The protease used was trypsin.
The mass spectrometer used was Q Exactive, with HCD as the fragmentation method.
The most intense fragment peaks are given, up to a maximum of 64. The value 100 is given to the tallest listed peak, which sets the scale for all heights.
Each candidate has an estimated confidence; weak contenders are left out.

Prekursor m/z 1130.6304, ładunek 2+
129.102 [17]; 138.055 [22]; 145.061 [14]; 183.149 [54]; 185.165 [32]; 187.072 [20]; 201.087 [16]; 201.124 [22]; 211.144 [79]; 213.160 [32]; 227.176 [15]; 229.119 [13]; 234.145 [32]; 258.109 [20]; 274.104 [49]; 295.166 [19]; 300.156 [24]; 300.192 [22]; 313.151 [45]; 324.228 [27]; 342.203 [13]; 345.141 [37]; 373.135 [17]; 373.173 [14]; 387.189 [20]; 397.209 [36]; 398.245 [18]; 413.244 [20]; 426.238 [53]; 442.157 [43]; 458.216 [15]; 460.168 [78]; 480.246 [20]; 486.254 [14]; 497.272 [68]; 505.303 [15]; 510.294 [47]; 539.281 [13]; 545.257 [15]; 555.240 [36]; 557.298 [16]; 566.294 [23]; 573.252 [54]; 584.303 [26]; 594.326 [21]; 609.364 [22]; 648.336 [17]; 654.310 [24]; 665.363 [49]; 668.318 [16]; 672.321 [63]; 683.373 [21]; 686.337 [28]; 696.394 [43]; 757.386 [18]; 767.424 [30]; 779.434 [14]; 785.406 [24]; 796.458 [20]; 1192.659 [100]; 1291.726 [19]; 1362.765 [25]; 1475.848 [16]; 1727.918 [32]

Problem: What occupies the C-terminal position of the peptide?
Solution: K, that is, lysine.

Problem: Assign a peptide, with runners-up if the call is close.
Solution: VLSGEADIIAVPTNLASVLYSK, very high, 99%

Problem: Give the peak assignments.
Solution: [(129.102, "y1-18"), (185.165, "a2"), (213.160, "b2"), (234.145, "y2"), (258.109, "internal-GEA"), (274.104, "internal-SGE"), (300.156, "internal-ADI"), (300.192, "b3"), (313.151, "internal-PTN"), (342.203, "internal-DII"), (345.141, "internal-SGEA"), (373.135, "internal-GEAD"), (387.189, "internal-LSGE"), (397.209, "y3"), (426.238, "internal-PTNL"), (486.254, "b5"), (497.272, "internal-PTNLA"), (510.294, "y4"), (539.281, "b6-18"), (557.298, "b6"), (584.303, "internal-PTNLAS"), (609.364, "y5"), (654.310, "b7-18"), (672.321, "b7"), (696.394, "y6"), (767.424, "y7"), (785.406, "b8"), (1192.659, "y11"), (1291.726, "y12"), (1362.765, "y13"), (1475.848, "y14")]

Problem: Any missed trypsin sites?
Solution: Missed sites: 0.